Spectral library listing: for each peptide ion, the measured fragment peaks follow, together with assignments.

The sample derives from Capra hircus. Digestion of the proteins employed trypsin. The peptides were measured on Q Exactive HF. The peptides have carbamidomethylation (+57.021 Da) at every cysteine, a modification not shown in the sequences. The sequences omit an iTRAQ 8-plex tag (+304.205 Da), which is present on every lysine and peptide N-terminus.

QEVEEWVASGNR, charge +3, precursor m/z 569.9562
102.055  31 [imm E]
110.071  100
110.080  6
112.087  7 [imm R-NH3]
130.065  32
132.081  7
136.076  14
139.087  11
141.093  15
141.104  5
145.100  18
147.109  18
153.108  23
155.082  6
157.097  7
158.093  6 [y1-NH3]
159.091  98 [imm W]
159.106  8
163.111  14
165.118  7
171.213  7
171.343  5
175.119  36 [y1]
183.150  6
199.108  6
201.181  27
203.184  17
205.191  10
219.193  23
221.193  12
223.201  8
227.426  11
241.084  8 [internal-EE-H2O]
259.094  6 [internal-EE]
279.152  13
281.661  7
288.202  9
305.210  19
312.130  10
323.218  22
329.153  8 [y3-NH3]
346.184  6 [y3]
374.233  8
405.271  8 [a1]
418.292  15
420.237  43
433.213  21 [y4]
433.279  31 [b1]
451.312  13
486.252  5
487.224  10 [y5-NH3]
498.934  7
504.253  77 [y5]
534.315  9 [a2]
557.294  14
562.311  49 [b2]
603.321  35 [y6]
661.379  24 [b3]
689.877  8
789.405  18 [y7]
790.423  28 [b4]
891.468  9 [a5]
919.467  35 [b5]
1047.490  8 [y9]
Estimated probability: 99%

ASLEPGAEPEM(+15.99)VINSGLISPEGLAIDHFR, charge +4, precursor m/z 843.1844
102.055  22 [imm E]
105.087  7
110.071  9 [imm H]
136.075  14
139.086  7
141.093  9
145.100  10
147.109  15
155.082  20 [internal-PG]
165.118  7
175.118  25 [y1]
183.149  7
188.111  13
191.106  100
199.108  25 [internal-EP-CO]
201.118  10
201.182  16
202.083  10 [internal-NS]
203.184  11
205.190  8
219.191  9
221.194  9
226.119  15 [internal-PGA]
227.102  33 [internal-EP]
227.424  15
258.142  10 [internal-SGL]
259.104  11 [internal-NSG]
284.124  12 [internal-EPG]
305.209  11 [whole tag]
327.167  8
337.212  7
355.160  24 [internal-EPGA]
372.186  7 [internal-INSG]
374.139  37 [internal-PEM(+15.99)]
376.245  31 [b1]
445.269  10 [b2-H2O]
451.310  18
459.247  53 [y3]
463.277  25 [b2]
473.206  18 [internal-PEM(+15.99)V]
548.366  8 [a3]
555.284  7
558.356  8 [b3-H2O]
574.270  14 [y4]
576.362  23 [b3]
577.801  9 [y10++]
637.371  9
677.411  13 [a4]
687.363  10 [y5]
705.403  92 [b4]
758.392  22 [y6]
827.353  7
841.454  8
859.483  11 [b6]
894.470  7
928.503  21 [y8]
930.516  19 [b7]
940.490  8
1057.546  9 [y9]
1059.558  38 [b8]
1154.594  43 [y10]
1241.627  30 [y11]
1354.716  7 [y12]
1355.715  8 [y12 isotope]
Estimated probability: 99%

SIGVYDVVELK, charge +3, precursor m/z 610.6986
101.071  5
102.055  7 [imm E]
110.072  11
129.102  13 [internal-GV-CO]
136.076  57 [imm Y]
139.087  9
141.093  11
143.108  5
145.101  7
147.110  21
149.117  5
153.107  4
156.077  4
157.097  5 [internal-GV]
159.090  5
159.104  30
163.112  7
171.149  4 [internal-VV-CO]
171.227  4
175.119  4
185.083  8
185.118  3
187.108  5
197.128  6
199.143  4 [internal-VV]
201.124  8
201.182  26
203.184  24
205.191  19
213.115  5
215.141  6
219.193  24
221.194  18
223.202  10
227.426  6
229.117  15 [internal-VE]
233.131  4
262.072  3
279.098  27
305.209  14 [whole tag]
331.214  5
374.231  9
392.241  26 [b1]
418.289  8
435.192  4
451.314  60 [y1]
477.329  5 [a2]
487.312  7 [b2-H2O]
505.322  14 [b2]
561.341  5
562.347  64 [b3]
564.400  35 [y2]
633.419  12 [a4]
661.416  54 [b4]
675.431  9 [y3-H2O]
693.436  22 [y3]
792.506  9 [y4]
824.474  8 [b5]
938.511  5
939.505  100 [b6]
939.746  5
1010.585  4
1038.574  17 [b7]
1039.598  6
Estimated probability: 99%

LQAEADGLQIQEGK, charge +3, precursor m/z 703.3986
101.071  58 [imm Q]
102.055  17 [imm E]
110.071  17
129.066  5
131.118  9
139.087  10
141.092  15
141.104  5
143.107  9
143.118  9 [internal-GL-CO]
145.100  20
147.109  30
149.116  11
153.108  5
159.104  8
163.112  9
171.113  6 [internal-GL]
175.119  7
196.145  7
197.128  15
201.088  7 [internal-AE]
201.182  37
203.184  33
205.190  19
213.087  5
214.155  10 [internal-LQ-CO]
219.193  38
221.195  33
223.202  12
225.123  9
241.082  9
242.150  19 [internal-LQ]
244.093  9 [internal-ADG]
258.108  9 [internal-QE]
273.680  8
286.139  5 [internal-DGL]
290.154  6
298.102  5
305.209  27 [whole tag]
309.199  7
373.721  9
374.217  20 [y4-H2O++]
390.297  9 [a1]
418.292  81 [b1]
451.313  26 [y1]
508.336  76 [y2]
518.358  7 [a2]
546.351  63 [b2]
617.389  42 [b3]
619.367  14 [y3-H2O]
637.378  46 [y3]
718.433  8 [a4]
746.432  53 [b4]
748.417  30 [y4-NH3]
765.438  23 [y4]
817.472  17 [b5]
834.497  5
878.520  13 [y5]
932.493  40 [b6]
989.517  100 [b7]
1074.602  12 [a8]
1102.606  25 [b8]
1230.664  12 [b9]
1231.671  15 [b9 isotope]
Estimated probability: 99%